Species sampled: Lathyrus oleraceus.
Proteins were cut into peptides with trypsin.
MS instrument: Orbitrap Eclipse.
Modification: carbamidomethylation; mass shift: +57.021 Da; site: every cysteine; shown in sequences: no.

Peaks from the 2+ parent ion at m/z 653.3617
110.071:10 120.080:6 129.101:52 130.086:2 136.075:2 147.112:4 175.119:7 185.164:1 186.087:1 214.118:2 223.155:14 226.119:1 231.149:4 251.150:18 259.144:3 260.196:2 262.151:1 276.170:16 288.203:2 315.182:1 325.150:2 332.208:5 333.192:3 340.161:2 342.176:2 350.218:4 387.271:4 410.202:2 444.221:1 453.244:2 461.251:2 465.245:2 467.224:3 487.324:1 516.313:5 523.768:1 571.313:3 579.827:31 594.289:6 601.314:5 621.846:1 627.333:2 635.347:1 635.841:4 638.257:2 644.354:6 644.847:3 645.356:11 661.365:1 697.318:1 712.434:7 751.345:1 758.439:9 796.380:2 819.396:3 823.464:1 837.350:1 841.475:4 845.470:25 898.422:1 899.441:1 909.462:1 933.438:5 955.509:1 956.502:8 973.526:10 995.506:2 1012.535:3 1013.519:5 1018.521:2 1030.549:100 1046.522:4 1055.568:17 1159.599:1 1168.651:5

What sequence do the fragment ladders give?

From precursor m/z 653.3617 and charge 2+, the neutral mass comes to 1304.709 Da.

y ions, from the C-terminus, starting at water plus a proton (19.018):
y1 175.119: +156.101 = R
y2 288.203: +113.084 = L/I
y3 387.271: +99.068 = V
y4 516.313: +129.042 = E
y5 645.356: +129.043 = E
y6 758.439: +113.083 = L/I
y7 845.470: +87.031 = S
y8 973.526: +128.056 = Q
y9 1030.549: +57.023 = G
What remains between the final y ion and the whole peptide (MH+)? 275.17 = a mass that would fit F + K

b ions in order from the N-terminus, measured from a proton (1.007):
b2 276.170: +275.163 = a mass that would fit F + K
b3 333.192: +57.022 = G
b4 461.251: +128.059 = Q
b6 661.365: +200.114 = a mass that would fit L/I + S, or T + V
b? 1018.521: +357.156 = a gap (residues unknown)
What remains between the final b ion and the whole peptide (MH+, less water)? 269.18 = a mass that would fit L/I + R

Together the steps give [275.163]GQSLEEVLR, with each open stretch written as its mass. Each L may be isoleucine.

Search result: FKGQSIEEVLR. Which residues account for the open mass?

- FK: calculated 275.163, observed 275.163
Whole peptide: calculated 1304.709 Da, measured 1304.709.

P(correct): 99%
Ions assigned: y1 (175.12) | y2 (288.20) | y3 (387.27) | y4 (516.31) | y5 (645.36) | y6 (758.44) | y7 (845.47) | y8 (973.53) | y9 (1030.55) | y10^2 (579.83) | b2 (276.17) | b3 (333.19) | b4 (461.25) | b6 (661.37) | b9 (1018.52) | y8-NH3 (956.50) | y9-H2O (1012.54) | y9-NH3 (1013.52) | y10-NH3^2 (571.31) | b2-NH3 (259.14) | b3-H2O (315.18) | b4-NH3 (444.22) | precursor-H2O^2 (644.35) | precursor-NH3^2 (644.85) | internal-GQ (186.09) | immonium F (120.08)
Likely co-fragmented peptide: HLVDEPQNLIK, 2+, precursor 653.36. Ions: y1 (147.11) | b2 (251.15) | y2 (260.20) | b3 (350.22) | b4 (465.25) | y4 (487.32) | b5 (594.29) | y6 (712.43) | b7 (819.40) | y7 (841.48) | b8 (933.44) | b9 (1046.52) | y9 (1055.57) | y10 (1168.65)